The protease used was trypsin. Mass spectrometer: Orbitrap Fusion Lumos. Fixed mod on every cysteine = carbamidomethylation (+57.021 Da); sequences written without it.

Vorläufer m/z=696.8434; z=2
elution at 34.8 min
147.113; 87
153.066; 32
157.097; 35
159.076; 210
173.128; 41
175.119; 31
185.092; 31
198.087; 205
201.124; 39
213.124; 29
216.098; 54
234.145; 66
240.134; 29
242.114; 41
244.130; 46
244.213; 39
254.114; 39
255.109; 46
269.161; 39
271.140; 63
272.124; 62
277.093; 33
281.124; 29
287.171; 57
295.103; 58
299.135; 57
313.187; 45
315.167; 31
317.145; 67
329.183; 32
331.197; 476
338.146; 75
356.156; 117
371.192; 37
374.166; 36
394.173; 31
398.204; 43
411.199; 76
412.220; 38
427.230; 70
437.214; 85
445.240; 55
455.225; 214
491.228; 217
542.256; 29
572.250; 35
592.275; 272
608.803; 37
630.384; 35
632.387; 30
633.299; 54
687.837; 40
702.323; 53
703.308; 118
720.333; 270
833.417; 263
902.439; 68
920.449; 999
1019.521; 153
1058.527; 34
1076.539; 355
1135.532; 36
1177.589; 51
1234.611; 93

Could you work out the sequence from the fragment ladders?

The precursor ion (m/z 696.8434, charge 2+) has a neutral mass of 1391.672 Da.

y ions: C-terminus first, starting mass water plus a proton (19.018):
y1 147.113: +128.095 = K
y2 234.145: +87.032 = S
y3 331.197: +97.052 = P
y4 491.228: +160.031 = C(+57.02)
y5 592.275: +101.047 = T
y6 720.333: +128.058 = Q
y7 833.417: +113.084 = L/I
y8 920.449: +87.032 = S
y9 1019.521: +99.072 = V
y10 1076.539: +57.018 = G
y11 1177.589: +101.050 = T
y12 1234.611: +57.022 = G
Step from the last y ion to MH+: 158.07 = tentatively A + S, or G + T, order unknown

The b series goes from the N-terminus, and its starting value is a proton (1.007):
b2 159.076: +158.069 = tentatively A + S, or G + T, order unknown
b3 216.098: +57.022 = G
b4 317.145: +101.047 = T
b5 374.166: +57.021 = G

These singly charged ions give only part of the sequence: {158.069}GTGVSLQTCPSK. Read L as L or I.

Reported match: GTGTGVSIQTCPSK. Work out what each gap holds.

GT accounts for the 158.069 gap (calc. 158.069).
The whole peptide comes to 1391.671 Da, against 1391.672 measured.

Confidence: firm, 99%
Fragment ions:
y1 147.11
y2 234.15
y3 331.20
y4 491.23
y5 592.28
y6 720.33
y7 833.42
y8 920.45
y9 1019.52
y10 1076.54
y11 1177.59
y12 1234.61
b2 159.08
b3 216.10
b4 317.15
b5 374.17
y3-H2O 313.19
y6-H2O 702.32
y6-NH3 703.31
y8-H2O 902.44
y10-H2O 1058.53
y12-H2O++ 608.80
b3-H2O 198.09
b4-H2O 299.14
b5-H2O 356.16
b6-H2O 455.23
b7-H2O 542.26
precursor-H2O++ 687.84
internal GV 157.10
internal SI-CO 173.13
internal PS 185.09
internal SI 201.12
internal GVS 244.13
internal GTGV 315.17
internal SIQ 329.18